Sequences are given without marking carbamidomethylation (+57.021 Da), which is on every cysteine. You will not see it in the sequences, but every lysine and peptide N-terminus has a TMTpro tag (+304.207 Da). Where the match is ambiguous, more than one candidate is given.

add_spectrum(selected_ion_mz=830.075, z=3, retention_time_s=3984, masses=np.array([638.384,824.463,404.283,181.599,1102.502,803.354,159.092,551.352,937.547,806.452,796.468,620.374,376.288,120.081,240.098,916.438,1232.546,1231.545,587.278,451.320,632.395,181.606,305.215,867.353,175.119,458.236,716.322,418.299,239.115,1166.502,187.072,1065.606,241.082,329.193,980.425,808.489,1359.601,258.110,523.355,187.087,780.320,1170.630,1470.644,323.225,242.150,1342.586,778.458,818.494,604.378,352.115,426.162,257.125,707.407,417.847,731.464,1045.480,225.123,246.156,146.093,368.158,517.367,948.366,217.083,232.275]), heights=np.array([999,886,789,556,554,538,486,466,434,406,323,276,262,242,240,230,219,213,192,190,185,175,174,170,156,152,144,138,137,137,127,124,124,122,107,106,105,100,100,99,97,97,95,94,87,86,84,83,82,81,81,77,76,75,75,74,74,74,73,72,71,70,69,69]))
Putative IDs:
1. VFSWLQQEGELSEEEM(+15.99)AR (99%)
Monoisotopic mass: 2487.1912 Da | From protein: Trifunctional purine biosynthetic protein adenosine-3 (Gart, Q64737) | Protein positions: 712-729 | Neutral mass: 2487.203 Da | Residues whose order the peaks leave open: Q7-E8, G9-L11, E13-M16
Assignments:
- F immonium, 120.081
- W immonium, 159.092
- y1, 175.119
- int EG, 187.072
- int SE, 217.083
- int QE-H2O, 240.098
- int LQ, 242.150
- y2, 246.156
- int QQ, 257.125
- int QE, 258.110
- cleaved tag, 305.215
- y3-CH4SO, 329.193
- a1, 376.288
- b1, 404.283
- y4-CH4SO, 458.236
- a2, 523.355
- b2, 551.352
- y5-CH4SO, 587.278
- b3-H2O, 620.374
- b3, 638.384
- y6-CH4SO, 716.322
- y6, 780.320
- a4, 796.468
- y7-CH4SO, 803.354
- b4-H2O, 806.452
- b4, 824.463
- y7, 867.353
- y8-CH4SO, 916.438
- b5, 937.547
- y9-CH4SO, 1045.480
- b6, 1065.606
- y10-CH4SO, 1102.502
- y10, 1166.502
- y11-CH4SO, 1231.545
- y11-CH4SO 13C, 1232.546
- y12-CH4SO, 1359.601

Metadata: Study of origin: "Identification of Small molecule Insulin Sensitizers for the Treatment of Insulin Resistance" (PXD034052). In terms of species, the sample is from Mus musculus. Reduction, alkylation, SP3 cleanup, trypsin/Lys-C digestion, TMTpro-16plex labelling, pooling, basic pH reverse-phase fractionation (24 fractions, 12 analysed), stage-tip desalting, LC-MS/MS on Orbitrap Eclipse. Conditions of this sample: multiplex: pooled TMTpro-16plex channels of mixed experimental conditions. Proteins were cut into peptides with trypsin. Mass spectrometer Orbitrap Eclipse, fragmentation HCD.